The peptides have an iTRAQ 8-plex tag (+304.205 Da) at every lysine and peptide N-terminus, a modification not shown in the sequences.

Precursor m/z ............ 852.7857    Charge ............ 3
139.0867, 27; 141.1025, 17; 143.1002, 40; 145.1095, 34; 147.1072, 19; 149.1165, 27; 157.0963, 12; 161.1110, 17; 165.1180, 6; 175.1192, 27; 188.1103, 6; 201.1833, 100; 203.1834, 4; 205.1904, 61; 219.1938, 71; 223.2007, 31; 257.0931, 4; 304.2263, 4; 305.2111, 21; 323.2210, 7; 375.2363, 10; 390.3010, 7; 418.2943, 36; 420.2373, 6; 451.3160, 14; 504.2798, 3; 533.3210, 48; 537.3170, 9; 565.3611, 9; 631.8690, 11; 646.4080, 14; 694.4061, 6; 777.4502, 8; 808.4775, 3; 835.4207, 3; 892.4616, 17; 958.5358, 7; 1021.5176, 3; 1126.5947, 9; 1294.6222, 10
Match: LDLMDEGTDARDILENK, 99%
Modified residues: only the fixed ones
Monoisotopic mass: 2555.3362 Da
Mass error: -0.4 ppm
Intensity explained: 26%
Cleavages seen: 10 of 16
Neutral mass: 2555.335 Da
Peak identities: 451.3160 y1, 565.3611 y2, 694.4061 y3, 631.8690 y8++, 418.2943 b1, 533.3210 b2, 646.4080 b3, 777.4502 b4, 892.4616 b5, 1021.5176 b6, 1294.6222 b9, 390.3010 a1, 305.2111 cleaved tag

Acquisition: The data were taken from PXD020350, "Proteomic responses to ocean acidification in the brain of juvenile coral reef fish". Sample organism: Acanthochromis polyacanthus. Conditions of this sample: material: whole brain; time: juvenile, 5 weeks old; extract: protein, tryptic peptides, SCX fractionated; mixed channels: control and elevated CO2 (short-term, long-term, inter-generational) for sensitive and tolerant parental phenotypes. Digestion enzyme: trypsin. Data were collected on Q Exactive HF.